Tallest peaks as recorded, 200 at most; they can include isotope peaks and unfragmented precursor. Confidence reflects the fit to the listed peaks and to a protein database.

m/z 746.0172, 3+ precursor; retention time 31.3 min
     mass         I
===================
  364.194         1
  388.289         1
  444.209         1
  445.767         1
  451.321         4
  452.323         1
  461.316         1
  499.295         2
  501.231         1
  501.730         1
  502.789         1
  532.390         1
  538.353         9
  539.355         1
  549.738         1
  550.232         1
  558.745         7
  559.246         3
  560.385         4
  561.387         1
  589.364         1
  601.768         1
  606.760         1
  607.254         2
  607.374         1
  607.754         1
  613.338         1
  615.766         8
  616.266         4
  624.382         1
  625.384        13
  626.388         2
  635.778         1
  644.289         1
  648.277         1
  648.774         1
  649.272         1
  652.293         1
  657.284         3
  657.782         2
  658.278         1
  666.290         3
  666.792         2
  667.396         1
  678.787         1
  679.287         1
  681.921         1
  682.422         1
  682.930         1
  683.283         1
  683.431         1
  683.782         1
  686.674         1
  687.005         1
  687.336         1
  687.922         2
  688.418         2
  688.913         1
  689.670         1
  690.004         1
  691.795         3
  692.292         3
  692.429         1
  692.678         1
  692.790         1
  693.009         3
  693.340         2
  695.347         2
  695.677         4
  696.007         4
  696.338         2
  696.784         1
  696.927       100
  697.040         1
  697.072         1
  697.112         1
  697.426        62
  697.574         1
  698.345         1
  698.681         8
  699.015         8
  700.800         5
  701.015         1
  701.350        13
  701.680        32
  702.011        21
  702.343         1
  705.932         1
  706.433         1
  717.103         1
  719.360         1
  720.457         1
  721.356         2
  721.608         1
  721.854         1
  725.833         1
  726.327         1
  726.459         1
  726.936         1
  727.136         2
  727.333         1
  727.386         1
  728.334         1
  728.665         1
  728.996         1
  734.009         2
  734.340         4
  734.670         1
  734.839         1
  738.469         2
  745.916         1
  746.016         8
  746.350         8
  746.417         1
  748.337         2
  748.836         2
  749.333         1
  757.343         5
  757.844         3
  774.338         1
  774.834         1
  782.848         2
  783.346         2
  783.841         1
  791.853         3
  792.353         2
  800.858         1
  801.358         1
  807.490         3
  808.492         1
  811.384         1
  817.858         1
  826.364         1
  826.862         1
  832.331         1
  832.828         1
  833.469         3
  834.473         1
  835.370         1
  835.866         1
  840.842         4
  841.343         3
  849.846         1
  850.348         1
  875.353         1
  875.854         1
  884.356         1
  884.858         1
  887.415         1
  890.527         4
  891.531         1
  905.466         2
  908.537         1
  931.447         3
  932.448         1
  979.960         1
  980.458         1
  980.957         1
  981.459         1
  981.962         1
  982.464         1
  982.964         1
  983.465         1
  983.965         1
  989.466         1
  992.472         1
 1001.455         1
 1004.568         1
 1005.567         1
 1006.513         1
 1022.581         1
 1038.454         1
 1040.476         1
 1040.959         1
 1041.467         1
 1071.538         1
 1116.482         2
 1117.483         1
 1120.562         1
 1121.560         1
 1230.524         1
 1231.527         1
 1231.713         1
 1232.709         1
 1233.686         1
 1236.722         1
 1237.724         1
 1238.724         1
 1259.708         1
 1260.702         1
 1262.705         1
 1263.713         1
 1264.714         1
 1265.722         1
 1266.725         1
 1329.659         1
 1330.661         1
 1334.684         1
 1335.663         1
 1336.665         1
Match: [TMTpro]-GHNNC[Carbamidomethyl]NDNTS[Phospho]LSSK[TMTpro], probability 95%
Modified residues: a TMTpro tag on the N-terminus, carbamidomethylation on C5, phosphorylation on S10 and a TMTpro tag on K14 | Molecular formula: C74[13C]14H145N24[15N]4O35PS | Theoretical neutral mass: 2235.0237 Da | Precursor error: +2.7 ppm | Cleavages seen: 12 of 13 | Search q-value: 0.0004 | Source protein: Erythrocyte membrane protein pfemp3 (PF3D7_1133200, Q8II32) | Location: 1868-1881 | Taxon: Plasmodium falciparum | Neutral mass: 2235.030 Da | Residues whose order the peaks leave open: G1-H2
Labelled peaks: 625.384 y3, 538.353 y2, 615.766 b8(2+), 746.350 precursor(3+) 13C, 746.016 precursor(3+), 558.745 b7(2+), 700.800 b10-98(2+), 757.343 b11-98(2+), 451.321 y1, 840.842 b12-18(2+), 616.266 b8(2+) 13C, 666.290 b9(2+), 807.490 y5-98, 757.844 b11-98(2+) 13C, 841.343 b12-18(2+) 13C, 559.246 b7(2+) 13C, 657.284 b9-18(2+), 738.469 y4, 626.388 y3 13C, 657.782 b9-18(2+) 13C, 666.792 b9(2+) 13C, 1116.482 b7, 607.254 b8-17(2+), 905.466 y5, 499.295 b2, 613.338 b3, 501.231 b6(2+), 539.355 y2 13C, 1120.562 y7, 1230.524 b8, 908.537 y6-98, 550.232 b7-17(2+), 808.492 y5-98 13C, 1001.455 b6, 1231.527 b8 13C, 727.386 b4, 1117.483 b7 13C, 607.754 b8-17(2+) 13C, 501.730 b6(2+) 13C, 1006.513 y6, 1022.581 y7-98, 800.858 b12-98(2+), 887.415 b5, 658.278 b9-18(2+) 13C2, 444.209 b5(2+), 720.457 y4-18, 884.356 b13-18(2+), 364.194 b4(2+), 452.323 y1 13C, 607.374 y3-18, 801.358 b12-98(2+) 13C, 884.858 b13-18(2+) 13C, 849.846 b12(2+), 549.738 b7-18(2+), 850.348 b12(2+) 13C, 606.760 b8-18(2+), 1121.560 y7 13C

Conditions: The sample material stems from Plasmodium falciparum 3D7. Sample details: strain: 3D7; material: schizonts; treatment: compound 2 for 2 h then washout for 15 min; extract: phosphopeptides (SMOAC TiO2 and Fe-NTA), high pH reversed-phase fraction; tmt mix: PKG-GFP control, pkg T695A and pkg T695E lines (rapamycin treated), 3 biological x 2 technical replicates; fraction: 4. The sample was digested using trypsin. Which instrument and fragmentation? Orbitrap Eclipse and CID.